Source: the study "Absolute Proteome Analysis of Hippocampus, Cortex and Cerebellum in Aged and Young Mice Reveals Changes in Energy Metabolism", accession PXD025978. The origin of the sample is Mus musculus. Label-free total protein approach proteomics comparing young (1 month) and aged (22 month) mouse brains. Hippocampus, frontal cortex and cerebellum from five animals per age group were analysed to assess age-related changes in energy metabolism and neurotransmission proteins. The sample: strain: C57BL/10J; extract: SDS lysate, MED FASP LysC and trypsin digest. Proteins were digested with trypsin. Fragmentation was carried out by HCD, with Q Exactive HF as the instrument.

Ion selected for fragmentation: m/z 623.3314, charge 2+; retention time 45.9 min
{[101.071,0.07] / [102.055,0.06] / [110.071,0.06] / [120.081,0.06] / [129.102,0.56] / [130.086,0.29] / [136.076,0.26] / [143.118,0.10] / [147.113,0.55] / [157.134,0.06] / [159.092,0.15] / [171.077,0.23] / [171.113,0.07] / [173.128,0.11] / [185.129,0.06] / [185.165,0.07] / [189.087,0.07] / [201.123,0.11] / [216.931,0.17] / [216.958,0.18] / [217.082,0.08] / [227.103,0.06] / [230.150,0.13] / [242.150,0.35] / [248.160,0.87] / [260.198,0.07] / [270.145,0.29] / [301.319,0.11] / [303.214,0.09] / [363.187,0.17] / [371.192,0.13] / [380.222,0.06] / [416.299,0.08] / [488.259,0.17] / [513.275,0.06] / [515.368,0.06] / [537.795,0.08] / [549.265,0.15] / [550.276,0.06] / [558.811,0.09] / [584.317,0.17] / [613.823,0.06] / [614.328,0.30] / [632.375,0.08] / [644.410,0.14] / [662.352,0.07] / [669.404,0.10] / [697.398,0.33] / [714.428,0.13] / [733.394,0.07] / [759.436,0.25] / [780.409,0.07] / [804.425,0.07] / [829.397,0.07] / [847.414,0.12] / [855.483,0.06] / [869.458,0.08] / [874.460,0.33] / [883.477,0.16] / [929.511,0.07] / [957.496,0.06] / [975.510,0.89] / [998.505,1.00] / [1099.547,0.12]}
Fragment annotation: y1 +K at 147.11; y2 +T at 248.16; y3 +D at 363.19; y4 +W at 549.27; y5 +L at 662.35; y6 +A at 733.39; y9²⁺ +RQV at 558.81; b4 at 513.28; b5 +A at 584.32; b6 +L at 697.40; b7 +W at 883.48; b8 +D at 998.51; b9 +T at 1099.55; b9²⁺ at 550.28; y1-H2O at 129.10; y1-NH3 at 130.09; y2-H2O at 230.15; a1 at 102.06; a6 at 669.40; a7 at 855.48; precursor-H2O²⁺ at 614.33; int(VA-CO) at 143.12; int(AL-CO) at 157.13; int(VA) at 171.11; int(AL) at 185.13; int(DT-CO) at 189.09; int(DT) at 217.08; immonium Q at 101.07; immonium W at 159.09
Assignment: ERQVALWDTK [0.99]
Elemental formula: C55H88N16O17
Bond coverage: 7 of 9
From protein: Coronin-1A (Coro1a, O89053)
Protein's organism: Mus musculus
Precursor neutral mass: 1244.648 Da
Specificity: one end was not made by the enzyme
Residues whose order the peaks leave open: R2-V4